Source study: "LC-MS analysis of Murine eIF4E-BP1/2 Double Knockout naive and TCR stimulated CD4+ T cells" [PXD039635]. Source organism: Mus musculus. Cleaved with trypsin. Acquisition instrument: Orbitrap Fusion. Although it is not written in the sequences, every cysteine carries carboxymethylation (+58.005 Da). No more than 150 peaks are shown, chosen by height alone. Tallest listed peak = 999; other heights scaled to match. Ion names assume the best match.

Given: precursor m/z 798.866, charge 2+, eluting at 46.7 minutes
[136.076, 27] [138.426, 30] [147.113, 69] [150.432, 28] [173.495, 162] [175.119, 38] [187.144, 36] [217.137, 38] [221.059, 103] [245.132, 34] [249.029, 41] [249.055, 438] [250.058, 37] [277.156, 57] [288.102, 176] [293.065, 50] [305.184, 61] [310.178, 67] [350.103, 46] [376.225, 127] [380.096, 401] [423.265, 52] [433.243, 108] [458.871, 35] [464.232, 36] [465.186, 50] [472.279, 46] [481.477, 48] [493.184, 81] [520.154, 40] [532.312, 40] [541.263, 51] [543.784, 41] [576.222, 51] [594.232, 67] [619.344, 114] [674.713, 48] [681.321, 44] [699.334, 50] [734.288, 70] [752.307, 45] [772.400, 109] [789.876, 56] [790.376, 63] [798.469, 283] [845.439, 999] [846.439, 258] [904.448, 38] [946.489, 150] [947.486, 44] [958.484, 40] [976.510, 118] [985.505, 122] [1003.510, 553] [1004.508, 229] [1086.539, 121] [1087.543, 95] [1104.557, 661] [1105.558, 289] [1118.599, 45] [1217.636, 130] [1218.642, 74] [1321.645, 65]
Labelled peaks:
147.113 → y1 +K
305.184 → y3 +SA
433.243 → y4 +Q
532.312 → y5 +V
619.344 → y6 +S
845.439 → y8 +PE
946.489 → y9 +T
1003.510 → y10 +G
1104.557 → y11 +T
1217.636 → y12 +L
249.055 → b2 +SC
380.096 → b3 +M
493.184 → b4 +L
594.232 → b5 +T
985.505 → y10-H2O
1086.539 → y11-H2O
576.222 → b5-H2O
734.288 → b7-H2O
221.059 → a2
465.186 → a4
217.137 → internal-ML-CO
245.132 → internal-ML
293.065 → internal-CM
541.263 → internal-PESVQ
250.058 → b2 iso1
846.439 → y8 iso1
947.486 → y9 iso1
1004.508 → y10 iso1
1087.543 → y11-H2O iso1
1105.558 → y11 iso1
1218.642 → y12 iso1
Peptide call: SCMLTGTPESVQSAK, 99%
Molecular formula: C64H109N17O26S2
Calculated mass: 1595.7171 Da
Bond coverage: 11 of 14
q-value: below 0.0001
Protein match: Far upstream element-binding protein 1 (Fubp1, Q91WJ8)
Protein positions: 143-157
Precursor neutral mass: 1595.717 Da
Residues whose order the peaks leave open: S1-C2, P8-E9, S13-A14